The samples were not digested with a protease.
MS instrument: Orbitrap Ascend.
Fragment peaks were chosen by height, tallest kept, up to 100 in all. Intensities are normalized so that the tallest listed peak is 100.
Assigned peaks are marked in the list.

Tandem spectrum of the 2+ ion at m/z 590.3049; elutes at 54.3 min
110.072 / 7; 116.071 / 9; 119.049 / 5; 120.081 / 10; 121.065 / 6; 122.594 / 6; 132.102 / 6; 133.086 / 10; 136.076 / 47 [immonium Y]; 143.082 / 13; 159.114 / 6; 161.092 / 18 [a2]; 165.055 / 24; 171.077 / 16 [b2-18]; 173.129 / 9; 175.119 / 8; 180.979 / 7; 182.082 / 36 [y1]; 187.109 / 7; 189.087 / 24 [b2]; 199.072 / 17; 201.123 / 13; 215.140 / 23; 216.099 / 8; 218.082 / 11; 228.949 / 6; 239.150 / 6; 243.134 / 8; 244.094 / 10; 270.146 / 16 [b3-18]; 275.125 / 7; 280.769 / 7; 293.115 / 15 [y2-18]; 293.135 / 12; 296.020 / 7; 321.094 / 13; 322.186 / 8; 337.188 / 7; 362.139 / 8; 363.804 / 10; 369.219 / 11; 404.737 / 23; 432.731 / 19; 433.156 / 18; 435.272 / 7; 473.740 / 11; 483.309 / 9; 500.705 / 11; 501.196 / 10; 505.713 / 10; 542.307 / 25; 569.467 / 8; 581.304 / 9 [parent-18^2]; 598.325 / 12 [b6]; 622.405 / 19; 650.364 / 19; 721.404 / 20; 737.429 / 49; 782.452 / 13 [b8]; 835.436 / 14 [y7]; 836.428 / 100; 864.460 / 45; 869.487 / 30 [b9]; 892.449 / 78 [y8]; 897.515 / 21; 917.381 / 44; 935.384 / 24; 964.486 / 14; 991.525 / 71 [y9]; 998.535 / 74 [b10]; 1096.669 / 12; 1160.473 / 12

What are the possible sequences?
STVGPRLASEY (prob. 99%)
Probable second peptide in the scan: DTQDANTIFR [z=2] - 175.12 (y1), 322.19 (y2), 435.27 (y3), 650.36 (y5), 721.40 (y6), 836.43 (y7), 964.49 (y8)